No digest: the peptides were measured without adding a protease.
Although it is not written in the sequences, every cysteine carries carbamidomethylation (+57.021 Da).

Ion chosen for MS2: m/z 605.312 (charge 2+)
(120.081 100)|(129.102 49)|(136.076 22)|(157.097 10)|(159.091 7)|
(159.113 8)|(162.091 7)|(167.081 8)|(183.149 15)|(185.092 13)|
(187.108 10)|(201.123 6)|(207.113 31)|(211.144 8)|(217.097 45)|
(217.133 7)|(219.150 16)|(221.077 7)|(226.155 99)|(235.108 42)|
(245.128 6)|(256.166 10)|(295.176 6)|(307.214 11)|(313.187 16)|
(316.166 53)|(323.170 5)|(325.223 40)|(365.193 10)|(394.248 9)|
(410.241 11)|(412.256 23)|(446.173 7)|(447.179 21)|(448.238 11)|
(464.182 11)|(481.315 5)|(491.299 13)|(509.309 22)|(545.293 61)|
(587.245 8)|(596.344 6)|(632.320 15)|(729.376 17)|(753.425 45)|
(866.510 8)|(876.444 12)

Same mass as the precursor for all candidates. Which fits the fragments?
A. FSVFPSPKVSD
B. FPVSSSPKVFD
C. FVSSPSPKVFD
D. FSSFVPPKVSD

Choice A (FSVFPSPKVSD). Ion matches (b and y): 8 for A, 1 for B, 1 for C and 4 for D.

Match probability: 0.99
Peak labels:
y2	221.077
y4	448.238
y5	545.293
y6	632.320
y7	729.376
y7^2	365.193
y8	876.444
b2	235.108
b2-H2O	217.097
b3-H2O	316.166
a2	207.113
int. PS-CO	157.097
int. SV-CO	159.113
int. PS-H2O	167.081
int. PS	185.092
int. SV	187.108
int. FP-CO	217.133
int. PK	226.155
int. FP	245.128
int. SPK-H2O	295.176
int. SPK	313.187
int. PKV	325.223
int. PSPK	410.241
int. SPKV	412.256
int. PSPKV	509.309
int. PSPKVS	596.344
Imm-F	120.081